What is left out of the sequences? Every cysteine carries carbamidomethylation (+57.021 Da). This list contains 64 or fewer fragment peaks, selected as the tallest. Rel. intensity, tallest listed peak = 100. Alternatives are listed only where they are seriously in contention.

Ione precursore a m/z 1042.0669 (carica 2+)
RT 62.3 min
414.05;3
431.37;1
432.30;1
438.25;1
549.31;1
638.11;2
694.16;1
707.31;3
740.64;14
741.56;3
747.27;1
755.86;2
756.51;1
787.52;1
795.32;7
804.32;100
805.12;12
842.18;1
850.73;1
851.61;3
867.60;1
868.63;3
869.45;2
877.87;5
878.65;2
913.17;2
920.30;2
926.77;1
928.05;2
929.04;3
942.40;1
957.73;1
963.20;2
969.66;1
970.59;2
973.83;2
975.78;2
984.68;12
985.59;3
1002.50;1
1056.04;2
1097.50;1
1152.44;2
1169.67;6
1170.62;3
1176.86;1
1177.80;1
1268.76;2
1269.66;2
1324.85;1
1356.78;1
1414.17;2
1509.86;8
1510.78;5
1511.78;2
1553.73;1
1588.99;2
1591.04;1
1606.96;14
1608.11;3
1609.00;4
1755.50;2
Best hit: DITFPPGSVEATQPVLKQR
Estimated confidence: 99%
Error: +4.0 ppm
Bond coverage: 9 of 18
Source protein: AT-rich interactive domain-containing protein 1A (Arid1a, A2BH40)
Observed mass: 2082.119 Da
Order not fixed by the main ion series: I2-T3, P6-S8, E10-A11, P14-R19
Matched peaks: 740.64 y6+, 741.56 y6+ 13C, 804.32 y15++, 851.61 y7-NH3+, 868.63 y7+, 877.87 y16++, 969.66 y8+, 984.68 y18++, 1169.67 y10+, 1170.62 y10+ 13C, 1268.76 y11+, 1269.66 y11+ 13C, 1509.86 y14+, 1510.78 y14+ 13C, 1606.96 y15+, 1608.11 y15+ 13C

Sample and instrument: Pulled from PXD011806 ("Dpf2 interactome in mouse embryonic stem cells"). Sample origin: Mus musculus. Proteolysis was carried out with trypsin. Instrument = LTQ Orbitrap Velos; fragmentation = CID. Fragment m/z values are accurate only to about 0.5.